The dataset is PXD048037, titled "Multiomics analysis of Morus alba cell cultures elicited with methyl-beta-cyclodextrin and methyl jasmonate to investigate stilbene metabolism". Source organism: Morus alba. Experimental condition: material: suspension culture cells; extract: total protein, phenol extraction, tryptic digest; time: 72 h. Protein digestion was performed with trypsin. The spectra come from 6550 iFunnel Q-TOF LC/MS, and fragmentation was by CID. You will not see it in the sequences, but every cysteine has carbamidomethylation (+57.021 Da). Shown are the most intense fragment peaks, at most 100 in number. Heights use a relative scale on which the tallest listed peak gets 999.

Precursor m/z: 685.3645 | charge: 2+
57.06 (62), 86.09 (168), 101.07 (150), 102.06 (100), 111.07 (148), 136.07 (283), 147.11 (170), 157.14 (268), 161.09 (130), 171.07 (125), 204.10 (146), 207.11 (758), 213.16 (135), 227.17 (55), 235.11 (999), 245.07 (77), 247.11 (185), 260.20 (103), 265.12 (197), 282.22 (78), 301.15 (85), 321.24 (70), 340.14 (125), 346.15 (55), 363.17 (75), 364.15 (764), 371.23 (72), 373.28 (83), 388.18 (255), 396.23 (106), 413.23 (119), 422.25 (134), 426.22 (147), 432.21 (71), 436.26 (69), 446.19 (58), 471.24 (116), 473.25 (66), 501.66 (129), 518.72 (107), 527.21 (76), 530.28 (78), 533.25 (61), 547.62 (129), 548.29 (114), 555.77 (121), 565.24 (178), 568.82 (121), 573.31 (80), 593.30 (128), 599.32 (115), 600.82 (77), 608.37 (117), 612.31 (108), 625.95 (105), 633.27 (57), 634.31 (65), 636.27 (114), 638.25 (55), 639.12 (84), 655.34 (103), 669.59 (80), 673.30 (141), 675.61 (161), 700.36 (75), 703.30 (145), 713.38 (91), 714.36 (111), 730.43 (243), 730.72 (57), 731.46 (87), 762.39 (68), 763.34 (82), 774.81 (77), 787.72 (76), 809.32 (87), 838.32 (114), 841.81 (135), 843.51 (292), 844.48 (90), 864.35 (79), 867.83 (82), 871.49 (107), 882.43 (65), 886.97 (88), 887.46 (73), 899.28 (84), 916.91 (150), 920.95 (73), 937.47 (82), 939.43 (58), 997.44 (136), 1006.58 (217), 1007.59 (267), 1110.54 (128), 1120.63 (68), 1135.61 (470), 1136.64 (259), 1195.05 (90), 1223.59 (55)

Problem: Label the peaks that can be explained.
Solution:
  147.11 y(1) +K
  260.20 y(2) +L
  373.28 y(3) +L
  730.43 y(6) +EDI
  843.51 y(7) +I
  1006.58 y(8) +Y
  1135.61 y(9) +E
  235.11 b(2) +AY
  364.15 b(3) +E
  527.21 b(4) +Y
  997.44 b(8)
  1110.54 b(9) +L
  207.11 a(2)
  471.24 internal-IEDI
  86.09 L/I immonium
  102.06 E immonium
  136.07 Y immonium
  1007.59 y(8) isotope

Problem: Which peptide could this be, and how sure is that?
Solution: {"AYEYIEDILLK": "99%"}

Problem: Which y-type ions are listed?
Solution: y1, y2, y3, y6, y7, y8 and y9.

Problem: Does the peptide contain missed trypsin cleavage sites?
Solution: Count: 0.

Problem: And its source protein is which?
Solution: 6-phosphogluconate dehydrogenase, decarboxylating (L484_026532, W9QZ41, Morus notabilis), residues 152 to 162.